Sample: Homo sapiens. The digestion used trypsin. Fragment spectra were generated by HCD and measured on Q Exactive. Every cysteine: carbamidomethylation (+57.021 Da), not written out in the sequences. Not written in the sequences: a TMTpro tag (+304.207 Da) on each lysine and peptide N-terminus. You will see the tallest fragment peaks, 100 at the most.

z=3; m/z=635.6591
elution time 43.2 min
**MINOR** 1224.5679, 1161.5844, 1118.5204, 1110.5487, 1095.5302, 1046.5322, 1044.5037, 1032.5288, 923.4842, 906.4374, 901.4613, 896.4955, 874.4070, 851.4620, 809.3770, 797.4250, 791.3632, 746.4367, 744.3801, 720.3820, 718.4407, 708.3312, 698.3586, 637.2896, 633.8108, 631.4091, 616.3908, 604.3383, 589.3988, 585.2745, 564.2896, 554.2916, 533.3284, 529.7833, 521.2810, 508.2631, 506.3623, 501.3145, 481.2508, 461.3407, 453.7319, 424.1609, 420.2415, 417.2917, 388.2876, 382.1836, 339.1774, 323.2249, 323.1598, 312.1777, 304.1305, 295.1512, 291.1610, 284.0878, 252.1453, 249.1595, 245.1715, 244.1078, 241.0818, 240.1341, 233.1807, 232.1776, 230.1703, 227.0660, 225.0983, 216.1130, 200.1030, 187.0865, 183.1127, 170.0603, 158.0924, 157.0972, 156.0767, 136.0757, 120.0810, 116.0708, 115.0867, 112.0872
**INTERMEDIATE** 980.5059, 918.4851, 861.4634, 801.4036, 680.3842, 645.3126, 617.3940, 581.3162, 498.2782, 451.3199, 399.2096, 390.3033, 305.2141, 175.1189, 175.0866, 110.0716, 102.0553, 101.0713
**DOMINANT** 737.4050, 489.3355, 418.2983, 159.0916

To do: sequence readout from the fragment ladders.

Since the precursor at m/z 635.6591 has charge 3+, its neutral mass is 1903.955 Da.

y series from the C-terminal end, starting value H2O + H+ (19.018):
y1 175.1189: +156.1011 = R
y2 312.1777: +137.0588 = H
y3 399.2096: +87.0319 = S
y4 498.2782: +99.0686 = V
y5 645.3126: +147.0344 = M(+15.99)
y6 744.3801: +99.0675 = V
y7 801.4036: +57.0235 = G
y9 1044.5037: +243.1001 = maybe D + Q, or E + N, or G + W; order not shown
From the last y ion up to MH+: 860.46 = an unassigned stretch

b series, N-terminal residue first, counted from a proton (1.007):
b1 418.2983: +417.2910 = L/I with the terminal +304.21
b2 489.3355: +71.0372 = A
b3 617.3940: +128.0585 = Q
b4 746.4367: +129.0427 = E
b5 861.4634: +115.0267 = tentatively D
b6 918.4851: +57.0217 = G
b8 1161.5844: +243.0993 = maybe D + Q, or E + N, or G + W; order not shown

The complement of y 801.4036 lies 186.08 from b 918.4851: W

These steps get as far as LAQE(115.0267 Da)GWGVM[+15.9949]VSHR, leaving the gaps open. L is written for L/I.

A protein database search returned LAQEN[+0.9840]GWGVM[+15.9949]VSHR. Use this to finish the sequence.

N[+0.9840] accounts for the 115.0267 gap (calc. 115.027).
The whole peptide comes to 1903.954 Da, against 1903.955 measured.

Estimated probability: 99%
Assigned peaks: 159.0916 imm. W; 737.4050 y7-64; 418.2983 b1; 489.3355 b2; 175.1189 y1; 110.0716 imm. H; 581.3162 y5-64; 617.3940 b3; 918.4851 b6; 399.2096 y3; 498.2782 y4; 801.4036 y7; 305.2141 intact tag; 390.3033 a1; 102.0553 imm. E; 861.4634 b5; 101.0713 imm. Q; 645.3126 y5; 680.3842 y6-64; 980.5059 y9-64; 312.1777 y2; 382.1836 y3-17; 746.4367 b4; 225.0983 internal SH; 589.3988 a3; 244.1078 internal GW; 216.1130 internal GW-28; 923.4842 y8-64; 158.0924 y1-17; 1095.5302 y10-64; 295.1512 y2-17; 112.0872 imm. R-17; 200.1030 internal AQ; 461.3407 a2; 157.0972 internal GV; 291.1610 y5-64(2+); 744.3801 y6; 1161.5844 b8; 901.4613 b6-17; 304.1305 internal GVM[+15.9949]; 718.4407 a4; 481.2508 y4-17; 1044.5037 y9; 323.1598 y5(2+); 1224.5679 y11-64